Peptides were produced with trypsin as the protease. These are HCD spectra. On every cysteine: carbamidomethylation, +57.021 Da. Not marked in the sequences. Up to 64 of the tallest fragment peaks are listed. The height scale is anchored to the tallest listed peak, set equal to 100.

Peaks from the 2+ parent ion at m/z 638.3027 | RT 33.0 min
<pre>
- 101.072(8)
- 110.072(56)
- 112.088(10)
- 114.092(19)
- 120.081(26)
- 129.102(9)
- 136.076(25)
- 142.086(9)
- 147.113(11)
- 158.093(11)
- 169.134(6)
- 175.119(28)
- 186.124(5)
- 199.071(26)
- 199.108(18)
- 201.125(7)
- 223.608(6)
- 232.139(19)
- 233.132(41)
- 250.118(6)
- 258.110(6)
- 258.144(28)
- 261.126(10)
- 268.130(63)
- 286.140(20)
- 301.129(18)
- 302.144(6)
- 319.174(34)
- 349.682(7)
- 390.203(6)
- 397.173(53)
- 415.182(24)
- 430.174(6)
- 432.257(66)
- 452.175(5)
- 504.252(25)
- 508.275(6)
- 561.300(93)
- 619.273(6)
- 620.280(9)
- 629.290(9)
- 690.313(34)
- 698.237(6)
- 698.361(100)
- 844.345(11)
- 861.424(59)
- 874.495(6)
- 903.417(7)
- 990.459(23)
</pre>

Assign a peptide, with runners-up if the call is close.
[Formyl]-IGSEYHELSGR, probability 90%

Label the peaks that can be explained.
110.072	immonium H
112.088	immonium R-17
114.092	a1
136.076	immonium Y
142.086	b1
158.093	y1-17
175.119	y1
199.108	b2
201.125	LS internal
232.139	y2
258.144	a3
268.130	b3-18
286.140	b3
301.129	YH internal
302.144	y3-17
319.174	y3
349.682	y6^2+
397.173	b4-18
415.182	b4
430.174	EYH internal
432.257	y4
561.300	y5
629.290	prec-18^2+
698.361	y6
844.345	b7
861.424	y7
990.459	y8

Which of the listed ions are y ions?
y1, y2, y3, y4, y5, y6, y7 and y8.

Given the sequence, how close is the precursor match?
The calculated m/z equals 638.3018; accordingly, the error equals +1.3 ppm.

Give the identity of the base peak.
Ion: y6. m/z: 698.361. Corresponds to the last 6 residues (HELSGR), charge 1+.